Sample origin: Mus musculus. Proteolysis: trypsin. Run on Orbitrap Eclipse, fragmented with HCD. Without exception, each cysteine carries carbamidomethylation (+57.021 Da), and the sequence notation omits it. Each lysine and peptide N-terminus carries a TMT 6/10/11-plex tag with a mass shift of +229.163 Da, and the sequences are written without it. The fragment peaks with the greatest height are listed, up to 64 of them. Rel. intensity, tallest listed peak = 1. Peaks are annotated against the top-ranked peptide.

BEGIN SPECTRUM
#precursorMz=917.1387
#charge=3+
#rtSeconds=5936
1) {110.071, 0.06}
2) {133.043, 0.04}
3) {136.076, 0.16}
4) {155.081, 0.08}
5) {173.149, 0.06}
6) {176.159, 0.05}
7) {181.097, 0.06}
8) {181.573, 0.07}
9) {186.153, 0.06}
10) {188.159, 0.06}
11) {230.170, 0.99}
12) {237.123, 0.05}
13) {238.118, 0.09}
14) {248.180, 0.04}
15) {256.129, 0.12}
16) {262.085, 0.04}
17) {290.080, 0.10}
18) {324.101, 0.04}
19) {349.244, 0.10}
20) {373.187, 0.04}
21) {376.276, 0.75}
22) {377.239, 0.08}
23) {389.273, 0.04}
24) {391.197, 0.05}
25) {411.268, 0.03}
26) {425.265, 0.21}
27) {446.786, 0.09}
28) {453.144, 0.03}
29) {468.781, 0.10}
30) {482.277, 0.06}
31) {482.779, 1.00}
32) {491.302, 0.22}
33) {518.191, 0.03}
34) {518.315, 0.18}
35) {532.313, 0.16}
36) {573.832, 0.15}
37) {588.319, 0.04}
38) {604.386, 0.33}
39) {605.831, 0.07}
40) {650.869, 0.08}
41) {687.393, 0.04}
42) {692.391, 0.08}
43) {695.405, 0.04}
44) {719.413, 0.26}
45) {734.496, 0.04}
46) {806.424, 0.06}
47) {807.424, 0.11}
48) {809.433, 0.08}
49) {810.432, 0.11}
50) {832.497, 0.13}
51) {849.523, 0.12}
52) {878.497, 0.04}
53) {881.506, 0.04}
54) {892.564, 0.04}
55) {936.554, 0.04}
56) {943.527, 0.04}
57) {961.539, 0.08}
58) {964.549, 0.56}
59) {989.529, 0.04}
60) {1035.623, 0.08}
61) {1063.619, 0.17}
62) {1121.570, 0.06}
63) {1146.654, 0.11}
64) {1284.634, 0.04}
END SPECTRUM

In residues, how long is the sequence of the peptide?
Its length is 17 residues.

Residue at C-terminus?
That is lysine (K).

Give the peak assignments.
133.043: immonium C(cam); 136.076: immonium Y; 155.081: int(PG); 230.170: whole tag; 238.118: int(PGT-18); 256.129: int(PGT); 262.085: int(CE-28); 290.080: int(CE); 324.101: int(YC); 349.244: a_1; 376.276: y_1; 377.239: b_1; 425.265: b_3^2+; 453.144: int(YCE); 482.779: b_4^2+; 491.302: y_2; 518.191: int(CEID); 532.313: b_5^2+; 588.319: int(KDD); 604.386: y_3; 605.831: b_6^2+; 719.413: y_4; 734.496: b_2; 832.497: y_5; 849.523: b_3; 936.554: a_4; 943.527: y_6-18; 961.539: y_6; 964.549: b_4; 1035.623: a_5; 1063.619: b_5; 1121.570: y_7; 1146.654: b_6-64; 1284.634: y_8

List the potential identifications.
{"FKDDVM(ox)PGTYCEIDLDK": "very strong, 99%"}

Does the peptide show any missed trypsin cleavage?
No cut occurred after K2, so the count is 1.